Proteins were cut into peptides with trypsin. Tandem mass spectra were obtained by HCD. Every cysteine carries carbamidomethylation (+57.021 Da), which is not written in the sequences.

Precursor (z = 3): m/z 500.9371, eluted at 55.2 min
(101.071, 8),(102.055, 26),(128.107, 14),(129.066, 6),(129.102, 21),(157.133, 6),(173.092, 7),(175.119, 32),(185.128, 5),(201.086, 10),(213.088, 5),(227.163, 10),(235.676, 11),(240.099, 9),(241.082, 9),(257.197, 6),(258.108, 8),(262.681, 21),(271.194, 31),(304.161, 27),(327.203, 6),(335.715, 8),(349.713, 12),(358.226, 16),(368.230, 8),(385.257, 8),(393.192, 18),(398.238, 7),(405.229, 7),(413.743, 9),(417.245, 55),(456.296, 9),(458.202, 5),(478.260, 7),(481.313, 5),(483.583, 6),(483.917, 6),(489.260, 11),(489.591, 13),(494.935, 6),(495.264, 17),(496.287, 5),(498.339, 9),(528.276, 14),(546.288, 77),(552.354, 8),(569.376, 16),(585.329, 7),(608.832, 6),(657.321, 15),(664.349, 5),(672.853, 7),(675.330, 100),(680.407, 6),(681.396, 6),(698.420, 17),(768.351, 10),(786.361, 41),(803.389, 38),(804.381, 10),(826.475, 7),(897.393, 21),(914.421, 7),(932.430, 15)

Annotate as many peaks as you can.
101.071	imm. Q
102.055	imm. E
129.102	b2^2+
157.133	LA-CO internal
173.092	AE-CO internal
175.119	y1
185.128	LA internal
201.086	AE internal
240.099	EQ-H2O internal
257.197	b2
258.108	EQ internal
304.161	y2
349.713	b6^2+
368.230	b3-NH3
385.257	b3
393.192	y6-H2O^2+
405.229	b7-NH3^2+
413.743	b7^2+
417.245	y3
458.202	y7-NH3^2+
478.260	b8^2+
481.313	b4-NH3
494.935	p-H2O^3+
495.264	p-NH3^3+
498.339	b4
528.276	y4-H2O
546.288	y4
552.354	b5-NH3
569.376	b5
657.321	y5-H2O
675.330	y5
680.407	b6-H2O
681.396	b6-NH3
698.420	b6
786.361	y6-NH3
803.389	y6
826.475	b7
914.421	y7-H2O
932.430	y7

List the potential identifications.
KKQLAEQEELER
Est. probability: 99%
Other candidates: none

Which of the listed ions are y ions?
y1, y2, y3, y4, y5, y6 and y7.

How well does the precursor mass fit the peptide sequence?
Error -3.3 ppm vs. calculated m/z 500.9387.

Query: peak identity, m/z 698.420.
m/z 698.420 represents b6, namely the first 6 residues (KKQLAE), charge 1+.

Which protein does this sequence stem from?
Switch-associated protein 70 (SWAP70, Q9UH65), residues 328 to 339.